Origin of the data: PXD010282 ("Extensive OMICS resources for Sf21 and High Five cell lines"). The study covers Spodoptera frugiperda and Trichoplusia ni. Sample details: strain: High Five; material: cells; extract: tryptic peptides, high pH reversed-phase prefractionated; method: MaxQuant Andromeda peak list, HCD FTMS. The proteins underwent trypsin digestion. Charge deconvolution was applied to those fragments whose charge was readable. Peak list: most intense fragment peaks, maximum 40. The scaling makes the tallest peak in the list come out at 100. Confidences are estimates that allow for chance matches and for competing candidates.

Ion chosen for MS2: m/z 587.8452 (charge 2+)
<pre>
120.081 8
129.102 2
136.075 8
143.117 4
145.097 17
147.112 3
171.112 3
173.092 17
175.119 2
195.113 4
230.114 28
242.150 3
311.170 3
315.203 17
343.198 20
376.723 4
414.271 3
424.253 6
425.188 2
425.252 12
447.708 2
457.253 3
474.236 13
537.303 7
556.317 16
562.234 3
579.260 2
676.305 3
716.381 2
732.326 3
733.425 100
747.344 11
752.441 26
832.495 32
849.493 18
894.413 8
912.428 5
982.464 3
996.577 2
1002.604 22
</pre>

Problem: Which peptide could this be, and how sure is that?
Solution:
1. TAGLVPVNYIK 99%

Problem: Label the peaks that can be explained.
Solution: 129.10 y1-H2O+, 136.08 imm(Y), 143.12 internal GL-CO, 145.10 a2+, 147.11 y1+, 171.11 internal GL, 173.09 b2+, 230.11 b3+, 242.15 internal AGL, 311.17 internal PVN, 315.20 a4+, 343.20 b4+, 424.25 b5-H2O+, 474.24 internal PVNY, 537.30 y4+, 733.43 y6+, 832.50 y7+, 1002.60 y9+

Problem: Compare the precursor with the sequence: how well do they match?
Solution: The deviation from the calculated m/z of 587.8452 is +0.1 ppm.

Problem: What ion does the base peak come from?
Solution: At m/z 733.425: y6+, corresponding to the last 6 residues (PVNYIK), charge 1+.

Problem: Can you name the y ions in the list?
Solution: y1, y4, y6, y7 and y9.

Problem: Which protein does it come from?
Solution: Peroxisomal membrane protein PEX13 (LOC113494208, A0A7E5VJ58, Trichoplusia ni), residues 344 to 354.